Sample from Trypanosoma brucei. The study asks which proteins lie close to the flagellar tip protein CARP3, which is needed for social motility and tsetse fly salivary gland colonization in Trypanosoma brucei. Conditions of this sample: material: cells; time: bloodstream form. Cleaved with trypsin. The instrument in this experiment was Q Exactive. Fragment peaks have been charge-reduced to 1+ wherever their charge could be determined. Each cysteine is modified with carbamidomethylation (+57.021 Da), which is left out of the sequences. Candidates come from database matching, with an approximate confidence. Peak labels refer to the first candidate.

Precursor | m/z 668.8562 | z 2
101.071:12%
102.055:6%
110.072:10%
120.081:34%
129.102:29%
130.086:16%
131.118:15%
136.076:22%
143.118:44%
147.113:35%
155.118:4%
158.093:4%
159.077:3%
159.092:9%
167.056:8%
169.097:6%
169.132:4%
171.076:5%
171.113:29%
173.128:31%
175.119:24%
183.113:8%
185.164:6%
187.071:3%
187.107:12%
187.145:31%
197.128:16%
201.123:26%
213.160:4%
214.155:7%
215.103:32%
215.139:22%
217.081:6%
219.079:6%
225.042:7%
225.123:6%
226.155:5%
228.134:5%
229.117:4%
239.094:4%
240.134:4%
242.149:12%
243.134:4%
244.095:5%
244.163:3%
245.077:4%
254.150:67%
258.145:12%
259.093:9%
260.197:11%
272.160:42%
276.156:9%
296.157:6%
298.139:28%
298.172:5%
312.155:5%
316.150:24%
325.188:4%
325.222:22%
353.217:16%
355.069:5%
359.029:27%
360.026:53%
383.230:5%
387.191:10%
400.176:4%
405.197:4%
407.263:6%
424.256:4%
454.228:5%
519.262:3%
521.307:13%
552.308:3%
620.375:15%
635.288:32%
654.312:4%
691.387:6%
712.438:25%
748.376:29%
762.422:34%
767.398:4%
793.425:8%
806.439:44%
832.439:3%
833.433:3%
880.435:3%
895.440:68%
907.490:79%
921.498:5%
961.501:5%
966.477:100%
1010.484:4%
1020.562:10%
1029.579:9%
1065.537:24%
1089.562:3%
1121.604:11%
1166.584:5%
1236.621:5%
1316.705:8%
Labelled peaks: imm E (102.055); imm F (120.081); y_1-H2O (129.102); y_1-NH3 (130.086); a_2 (143.118); y_1 (147.113); b_2 (171.113); a_3 (244.163); b_3-H2O (254.150); y_2-H2O (258.145); b_3 (272.160); y_2 (276.156); b_4-H2O (353.217); y_3-H2O (387.191); y_3 (405.197); b_5-H2O (424.256); y_5 (635.288); y_6 (748.376); y_7 (895.440); y_8 (966.477); y_9 (1065.537); y_10 (1166.584)
Likeliest peptide: GLTVAFLTEEEK
Confidence: very strong, 99%
Precursor mass error: +4.2 ppm
Source protein: RNA helicase (Tb10.70.7730, Q38CI6)
Residues: 381-392
Observed mass: 1335.698 Da
Order not shown by the fragments: G1-L2, T8-E9